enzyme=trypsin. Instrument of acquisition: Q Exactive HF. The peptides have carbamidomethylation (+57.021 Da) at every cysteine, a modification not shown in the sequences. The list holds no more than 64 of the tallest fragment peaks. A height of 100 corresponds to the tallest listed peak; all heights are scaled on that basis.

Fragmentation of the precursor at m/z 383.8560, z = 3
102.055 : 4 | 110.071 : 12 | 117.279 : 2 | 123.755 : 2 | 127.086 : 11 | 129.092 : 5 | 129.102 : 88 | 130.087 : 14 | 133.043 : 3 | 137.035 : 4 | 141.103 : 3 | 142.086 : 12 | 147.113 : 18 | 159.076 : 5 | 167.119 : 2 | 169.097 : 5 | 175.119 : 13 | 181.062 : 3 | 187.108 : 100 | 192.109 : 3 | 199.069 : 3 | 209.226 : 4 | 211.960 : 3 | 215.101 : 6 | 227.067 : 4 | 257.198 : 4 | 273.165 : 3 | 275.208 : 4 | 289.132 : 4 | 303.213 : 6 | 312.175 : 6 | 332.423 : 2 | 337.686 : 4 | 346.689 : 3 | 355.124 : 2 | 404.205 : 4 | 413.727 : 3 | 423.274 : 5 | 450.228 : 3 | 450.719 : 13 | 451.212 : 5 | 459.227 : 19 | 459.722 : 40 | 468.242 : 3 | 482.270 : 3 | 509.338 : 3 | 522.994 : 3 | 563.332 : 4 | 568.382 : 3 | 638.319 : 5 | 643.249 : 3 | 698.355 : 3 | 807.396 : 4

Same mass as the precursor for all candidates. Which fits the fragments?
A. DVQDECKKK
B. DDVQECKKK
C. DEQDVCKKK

A (DVQDECKKK).

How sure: very strong
Assignments:
- imm E, 102.055
- y1-18, 129.102
- y1-17, 130.087
- imm C(cam), 133.043
- y1, 147.113
- a2, 187.108
- b2, 215.101
- y2-18, 257.198
- y2, 275.208
- int CK, 289.132
- y5-18^2, 337.686
- y5^2, 346.689
- y6^2, 404.205
- y7-18^2, 459.227
- y7-17^2, 459.722
- y7^2, 468.242
- y4, 563.332
- y6, 807.396